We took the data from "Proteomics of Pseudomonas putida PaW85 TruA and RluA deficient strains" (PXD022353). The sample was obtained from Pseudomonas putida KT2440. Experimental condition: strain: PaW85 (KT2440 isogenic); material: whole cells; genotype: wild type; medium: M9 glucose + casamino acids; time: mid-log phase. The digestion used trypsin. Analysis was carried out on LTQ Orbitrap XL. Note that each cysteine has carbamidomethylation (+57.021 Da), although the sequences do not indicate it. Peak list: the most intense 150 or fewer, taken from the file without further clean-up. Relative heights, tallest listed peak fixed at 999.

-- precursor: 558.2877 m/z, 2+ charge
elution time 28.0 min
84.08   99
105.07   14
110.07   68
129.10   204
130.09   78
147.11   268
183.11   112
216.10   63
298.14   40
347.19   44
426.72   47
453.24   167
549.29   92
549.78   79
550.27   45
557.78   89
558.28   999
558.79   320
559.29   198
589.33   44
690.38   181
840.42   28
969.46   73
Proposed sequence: [Gln->pyro-Glu]-QVSQTNKAEK
Match confidence: almost certain, 99%
Could also be: none
PTMs: cyclisation to pyroglutamate on the N-terminus; Elemental formula: C46H78N14O18; Precursor mass error: -0.9 ppm; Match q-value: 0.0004; Observed mass: 1114.561 Da; Order not fixed by the main ion series: Q1-V2, N6-K7
Assigned peaks: 84.08 imm(K-17); 129.10 y1-18; 130.09 y1-17; 147.11 y1; 183.11 a2; 216.10 internal SQ; 298.14 b3; 347.19 y3; 453.24 y8^2; 549.29 parent-18^2; 549.78 parent-17^2; 550.27 parent-17^2 iso1; 558.28 parent^2; 558.79 parent^2 iso1; 559.29 parent^2 iso2; 589.33 y5; 690.38 y6; 840.42 b8; 969.46 b9